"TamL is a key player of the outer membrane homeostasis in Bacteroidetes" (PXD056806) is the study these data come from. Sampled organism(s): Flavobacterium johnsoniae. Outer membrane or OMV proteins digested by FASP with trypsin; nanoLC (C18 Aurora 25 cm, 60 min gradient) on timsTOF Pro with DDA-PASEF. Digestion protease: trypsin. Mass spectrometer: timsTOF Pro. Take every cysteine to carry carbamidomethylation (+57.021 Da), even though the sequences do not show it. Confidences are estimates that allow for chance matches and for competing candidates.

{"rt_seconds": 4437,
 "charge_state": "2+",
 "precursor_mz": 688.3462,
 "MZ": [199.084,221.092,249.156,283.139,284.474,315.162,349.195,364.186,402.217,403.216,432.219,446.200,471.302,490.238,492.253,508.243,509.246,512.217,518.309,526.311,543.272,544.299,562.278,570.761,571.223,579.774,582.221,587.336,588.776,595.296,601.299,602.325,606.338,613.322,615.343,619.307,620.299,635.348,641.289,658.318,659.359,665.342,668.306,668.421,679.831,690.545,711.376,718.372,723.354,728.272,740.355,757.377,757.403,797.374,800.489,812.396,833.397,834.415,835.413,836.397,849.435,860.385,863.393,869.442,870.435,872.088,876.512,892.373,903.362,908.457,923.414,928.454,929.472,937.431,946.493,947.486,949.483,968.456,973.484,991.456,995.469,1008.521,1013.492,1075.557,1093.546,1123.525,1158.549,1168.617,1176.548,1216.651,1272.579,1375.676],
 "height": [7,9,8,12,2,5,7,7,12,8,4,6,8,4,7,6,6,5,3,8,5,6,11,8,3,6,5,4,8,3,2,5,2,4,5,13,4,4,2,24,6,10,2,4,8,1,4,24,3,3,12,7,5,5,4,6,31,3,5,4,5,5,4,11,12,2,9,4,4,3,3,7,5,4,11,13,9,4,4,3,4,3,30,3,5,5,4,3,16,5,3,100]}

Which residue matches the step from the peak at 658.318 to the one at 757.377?
Taking the difference yields 99.059, in agreement with valine (V), residue mass 99.068.

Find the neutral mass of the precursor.
The value is 1374.678 Da, the product of (m/z − 1.00728) and 2.

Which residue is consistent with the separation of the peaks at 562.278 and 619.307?
That is a gap of 57.029, so it matches glycine (G) (residue mass 57.021).

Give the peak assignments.
283.139 -> b3; 315.162 -> y3-H2O; 562.278 -> y6; 595.296 -> y12-H2O²⁺; 601.299 -> y7-H2O; 619.307 -> y7; 641.289 -> b6-NH3; 658.318 -> b6; 679.831 -> prec-NH3²⁺; 718.372 -> y8; 740.355 -> b7-NH3; 757.377 -> b7; 797.374 -> b8-NH3; 833.397 -> y9; 929.472 -> y10-NH3; 946.493 -> y10; 1075.557 -> y11-H2O; 1093.546 -> y11; 1158.549 -> b12; 1375.676 -> prec

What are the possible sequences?
PANFLDVGGTADAK
Confidence: firm

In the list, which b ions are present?
b3, b6, b7 and b12.

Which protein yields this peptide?
Succinate--CoA ligase [ADP-forming] subunit beta (sucC, A5FHX8), residues 292 to 305.